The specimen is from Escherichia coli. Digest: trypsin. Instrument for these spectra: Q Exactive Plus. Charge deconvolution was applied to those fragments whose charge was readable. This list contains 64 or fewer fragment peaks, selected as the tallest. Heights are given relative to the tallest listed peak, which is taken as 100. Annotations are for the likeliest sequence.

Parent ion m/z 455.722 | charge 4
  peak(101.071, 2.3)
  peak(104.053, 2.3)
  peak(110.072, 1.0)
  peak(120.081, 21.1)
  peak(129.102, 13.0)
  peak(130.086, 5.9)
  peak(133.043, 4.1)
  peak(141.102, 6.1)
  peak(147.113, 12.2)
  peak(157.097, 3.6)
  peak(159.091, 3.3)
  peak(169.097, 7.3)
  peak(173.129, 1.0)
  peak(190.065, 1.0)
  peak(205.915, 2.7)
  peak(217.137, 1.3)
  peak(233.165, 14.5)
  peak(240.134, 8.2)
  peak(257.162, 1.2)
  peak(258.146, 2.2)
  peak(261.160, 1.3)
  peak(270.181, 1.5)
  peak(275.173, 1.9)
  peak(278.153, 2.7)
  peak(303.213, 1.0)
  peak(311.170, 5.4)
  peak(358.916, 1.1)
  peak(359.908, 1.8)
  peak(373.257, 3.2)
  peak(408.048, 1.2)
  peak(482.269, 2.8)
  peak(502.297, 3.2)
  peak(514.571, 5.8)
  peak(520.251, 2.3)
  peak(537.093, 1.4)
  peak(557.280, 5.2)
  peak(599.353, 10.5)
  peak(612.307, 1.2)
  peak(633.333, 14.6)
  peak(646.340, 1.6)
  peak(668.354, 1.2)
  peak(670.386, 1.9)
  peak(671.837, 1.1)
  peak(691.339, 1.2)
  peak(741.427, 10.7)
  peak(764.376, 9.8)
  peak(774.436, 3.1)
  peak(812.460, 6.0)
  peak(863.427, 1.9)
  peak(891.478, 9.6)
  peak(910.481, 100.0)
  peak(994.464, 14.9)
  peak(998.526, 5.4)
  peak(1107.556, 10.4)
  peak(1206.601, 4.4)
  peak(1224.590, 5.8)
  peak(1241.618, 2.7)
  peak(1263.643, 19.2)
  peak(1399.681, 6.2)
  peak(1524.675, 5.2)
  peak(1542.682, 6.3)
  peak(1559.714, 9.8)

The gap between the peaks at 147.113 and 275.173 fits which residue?
The residue mass of glutamine (Q) is 128.059, which matches the gap of 128.060.

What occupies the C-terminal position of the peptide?
Lysine, symbol K.

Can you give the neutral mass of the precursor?
A neutral mass of 1818.859 Da follows from (m/z − 1.00728) × 4.

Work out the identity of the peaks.
147.113 y1, 275.173 y2, 646.340 y5, 774.436 y6, 998.526 y8, 557.280 y9 2+, 1241.618 y10, 671.837 y11 2+, 1399.681 y12, 1559.714 y13, 261.160 b2, 129.102 y1-H2O, 130.086 y1-NH3, 257.162 y2-H2O, 258.146 y2-NH3, 1224.590 y10-NH3, 612.307 y10-H2O 2+, 691.339 y12-H2O 2+, 1542.682 y13-NH3, 233.165 a2, 101.071 imm. Q, 110.072 imm. H, 120.081 imm. F, 133.043 imm. C(cam)

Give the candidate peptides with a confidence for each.
FIC(+57.02)GTQDSHKELEQK (confidence 99%)

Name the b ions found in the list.
b2.

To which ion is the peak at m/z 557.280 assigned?
For m/z 557.280, the assignment is y9 2+: the last 9 residues (DSHKELEQK), charge 2+.

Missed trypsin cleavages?
Missed cleavages: 1; C-terminal to K10.